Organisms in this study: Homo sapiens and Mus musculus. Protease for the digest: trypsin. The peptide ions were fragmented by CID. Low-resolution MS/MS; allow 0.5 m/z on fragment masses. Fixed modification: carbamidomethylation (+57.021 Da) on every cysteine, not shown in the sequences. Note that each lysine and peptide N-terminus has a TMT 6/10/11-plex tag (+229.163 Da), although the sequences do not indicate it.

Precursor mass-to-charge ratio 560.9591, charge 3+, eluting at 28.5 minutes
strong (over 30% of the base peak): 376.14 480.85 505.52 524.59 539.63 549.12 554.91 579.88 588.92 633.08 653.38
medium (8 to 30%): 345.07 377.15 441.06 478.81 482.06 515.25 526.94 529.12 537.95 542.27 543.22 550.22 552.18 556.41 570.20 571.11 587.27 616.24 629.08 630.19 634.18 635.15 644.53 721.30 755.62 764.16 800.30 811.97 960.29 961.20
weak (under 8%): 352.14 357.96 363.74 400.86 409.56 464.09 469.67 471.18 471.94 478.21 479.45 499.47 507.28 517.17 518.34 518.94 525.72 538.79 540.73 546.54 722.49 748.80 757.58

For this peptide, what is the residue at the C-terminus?
Lysine (K).

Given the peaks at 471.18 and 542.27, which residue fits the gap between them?
Observed difference: 71.09. Matching residue: alanine (A). Residue mass: 71.04.

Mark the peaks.
376.14: y1
377.15: y1 isotope
400.86: b6^2+
441.06: y5^2+
471.18: b2
480.85: b7^2+
515.25: b8-H2O^2+
524.59: b8^2+
526.94: y7^2+
542.27: b3
554.91: parent-H2O^3+
570.20: y8^2+
579.88: b9-H2O^2+
588.92: b9^2+
616.24: y3-H2O
653.38: b10^2+
721.30: y4
722.49: y4 isotope
800.30: b6
960.29: b7
961.20: b7 isotope

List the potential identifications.
QLASGNCSEEK
Confidence in the match: 99%

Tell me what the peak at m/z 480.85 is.
The peak at m/z 480.85 belongs to b7^2+, i.e. the first 7 residues (QLASGNC), charge 2+.

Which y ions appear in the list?
y1, y4, y5, y7 and y8.

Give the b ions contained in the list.
b2, b3, b6, b7, b8, b9 and b10.

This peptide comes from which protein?
RING finger protein 214 (Rnf214, Q8BFU3, Mus musculus), residues 143 to 153.